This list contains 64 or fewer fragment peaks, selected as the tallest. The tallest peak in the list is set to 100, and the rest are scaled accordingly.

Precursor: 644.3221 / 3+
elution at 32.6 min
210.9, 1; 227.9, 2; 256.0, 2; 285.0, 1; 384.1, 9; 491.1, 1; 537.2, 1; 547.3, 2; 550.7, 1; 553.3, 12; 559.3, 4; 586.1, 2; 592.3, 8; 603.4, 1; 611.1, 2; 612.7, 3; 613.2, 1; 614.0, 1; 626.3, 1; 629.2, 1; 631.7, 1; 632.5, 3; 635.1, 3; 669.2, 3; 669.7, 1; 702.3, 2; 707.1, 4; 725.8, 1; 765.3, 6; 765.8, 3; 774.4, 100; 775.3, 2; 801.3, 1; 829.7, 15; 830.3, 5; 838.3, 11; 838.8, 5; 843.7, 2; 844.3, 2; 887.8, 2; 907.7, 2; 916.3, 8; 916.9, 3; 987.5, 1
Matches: {"VGVQPILNEHTFCAGMSK": "99%"}
Chemical formula: C84H135N23O25S2
Monoisotopic mass: 1929.9441 Da
Precursor error: +0.2 ppm
Matched intensity: 77%
Protein: Haptoglobin (HP, P00738)
Species: Homo sapiens
Measured neutral mass: 1929.944 Da
Stretches of unproven order: P5-I6, N8-H10, T11-K18
Peak annotations:
  844.3 y8
  612.7 y11(2+)
  669.2 y12(2+)
  774.4 y14(2+)
  838.3 y15(2+)
  559.3 y15(3+)
  887.8 y16(2+)
  592.3 y16(3+)
  916.3 y17(2+)
  256.0 b3
  384.1 b4
  765.3 y14-H2O(2+)
  553.3 y15-H2O(3+)
  227.9 a3
  829.7 y15-H2O(2+) or y15-NH3(2+)

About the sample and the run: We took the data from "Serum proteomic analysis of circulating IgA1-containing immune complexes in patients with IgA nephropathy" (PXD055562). Sample species: Homo sapiens. Experimental condition: material: blood serum; extract: monomeric IgA1 fraction. Protease used: trypsin. The instrument used was LTQ Orbitrap Velos. Fragments were measured at unit resolution, so match them within 0.5 m/z.